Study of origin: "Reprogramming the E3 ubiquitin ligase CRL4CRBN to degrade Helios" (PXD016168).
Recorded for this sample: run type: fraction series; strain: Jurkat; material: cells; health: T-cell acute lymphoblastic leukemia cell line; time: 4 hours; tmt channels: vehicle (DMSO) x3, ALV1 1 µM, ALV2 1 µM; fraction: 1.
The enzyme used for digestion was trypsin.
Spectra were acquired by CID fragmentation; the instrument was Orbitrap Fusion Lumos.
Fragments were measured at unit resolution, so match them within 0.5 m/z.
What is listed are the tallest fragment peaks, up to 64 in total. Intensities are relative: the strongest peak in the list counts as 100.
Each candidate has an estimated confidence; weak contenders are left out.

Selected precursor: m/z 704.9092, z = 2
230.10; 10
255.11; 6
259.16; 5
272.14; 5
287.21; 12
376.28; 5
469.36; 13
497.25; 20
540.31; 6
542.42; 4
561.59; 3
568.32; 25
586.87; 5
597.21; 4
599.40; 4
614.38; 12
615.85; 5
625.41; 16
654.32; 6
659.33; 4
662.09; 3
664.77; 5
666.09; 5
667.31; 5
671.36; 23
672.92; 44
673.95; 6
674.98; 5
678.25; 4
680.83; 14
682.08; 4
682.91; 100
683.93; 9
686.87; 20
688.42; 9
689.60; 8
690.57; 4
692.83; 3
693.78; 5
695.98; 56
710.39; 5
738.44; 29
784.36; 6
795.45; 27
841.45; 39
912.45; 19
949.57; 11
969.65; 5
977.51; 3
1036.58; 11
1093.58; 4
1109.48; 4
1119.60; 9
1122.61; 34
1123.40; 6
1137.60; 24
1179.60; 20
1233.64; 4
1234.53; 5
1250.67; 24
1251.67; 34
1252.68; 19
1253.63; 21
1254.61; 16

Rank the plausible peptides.
[TMT6plex]-GPLAGLGPGSTPR
Reliability: very high, 99%
Runners-up: nothing close

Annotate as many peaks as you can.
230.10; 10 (?)
255.11; 6 (y2-NH3)
259.16; 5 (a1)
272.14; 5 (y2)
287.21; 12 (b1)
376.28; 5 (?)
469.36; 13 (a3)
497.25; 20 (b3)
540.31; 6 (a4)
542.42; 4 (?)
561.59; 3 (?)
568.32; 25 (b4)
586.87; 5 (?)
597.21; 4 (?)
599.40; 4 (?)
614.38; 12 (y6)
615.85; 5 (?)
625.41; 16 (b5)
654.32; 6 (y7-NH3)
659.33; 4 (?)
662.09; 3 (?)
664.77; 5 (?)
666.09; 5 (?)
667.31; 5 (?)
671.36; 23 (y7)
672.92; 44 (?)
673.95; 6 (?)
674.98; 5 (?)
678.25; 4 (?)
680.83; 14 (?)
682.08; 4 (?)
682.91; 100 (?)
683.93; 9 (?)
686.87; 20 (?)
688.42; 9 (?)
689.60; 8 (?)
690.57; 4 (?)
692.83; 3 (?)
693.78; 5 (?)
695.98; 56 (p-H2O++)
710.39; 5 (?)
738.44; 29 (b6)
784.36; 6 (y8)
795.45; 27 (b7)
841.45; 39 (y9)
912.45; 19 (y10)
949.57; 11 (b9)
969.65; 5 (?)
977.51; 3 (?)
1036.58; 11 (b10)
1093.58; 4 (?)
1109.48; 4 (?)
1119.60; 9 (b11-H2O)
1122.61; 34 (y12)
1123.40; 6 (?)
1137.60; 24 (b11)
1179.60; 20 (?)
1233.64; 4 (?)
1234.53; 5 (b12)
1250.67; 24 (?)
1251.67; 34 (?)
1252.68; 19 (?)
1253.63; 21 (?)
1254.61; 16 (?)

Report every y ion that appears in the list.
y2, y6, y7, y8, y9, y10 and y12.

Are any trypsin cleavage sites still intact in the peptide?
No site was missed.